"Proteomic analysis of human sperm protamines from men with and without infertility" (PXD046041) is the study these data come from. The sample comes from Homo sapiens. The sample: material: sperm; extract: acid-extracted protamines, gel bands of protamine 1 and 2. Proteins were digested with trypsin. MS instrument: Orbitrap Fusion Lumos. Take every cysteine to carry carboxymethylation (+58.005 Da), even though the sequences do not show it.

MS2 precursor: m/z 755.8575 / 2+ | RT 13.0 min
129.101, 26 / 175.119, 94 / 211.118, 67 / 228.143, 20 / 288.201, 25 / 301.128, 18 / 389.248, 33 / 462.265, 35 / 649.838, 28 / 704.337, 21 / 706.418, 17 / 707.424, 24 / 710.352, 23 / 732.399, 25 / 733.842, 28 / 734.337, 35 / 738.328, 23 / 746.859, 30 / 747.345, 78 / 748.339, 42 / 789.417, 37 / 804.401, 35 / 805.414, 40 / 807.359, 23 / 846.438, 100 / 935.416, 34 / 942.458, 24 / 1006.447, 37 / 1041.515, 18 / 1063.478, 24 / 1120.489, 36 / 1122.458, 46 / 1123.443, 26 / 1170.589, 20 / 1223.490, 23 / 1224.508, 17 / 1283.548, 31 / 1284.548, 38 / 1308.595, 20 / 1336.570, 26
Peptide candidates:
* ARYNAQCQETIR, probability 99%
Intensity explained: 51% | Cleavages seen: 8 of 11 | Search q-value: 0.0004 | Source protein: Midkine (MDK, P21741) | Position in protein: 110-121 | Protein's organism: Homo sapiens | Observed mass: 1509.700 Da | Residues the ladder does not order: A1-R2, C7-E9
Peaks accounted for:
175.119	y1
211.118	b2-17
228.143	b2
288.201	y2
389.248	y3
704.337	b6
746.859	precursor-18(2+)
747.345	precursor-17(2+)
807.359	y6
935.416	y7
1006.447	y8
1120.489	y9
1122.458	b9
1223.490	b10
1283.548	y10
1284.548	y10 iso1
1308.595	a11
1336.570	b11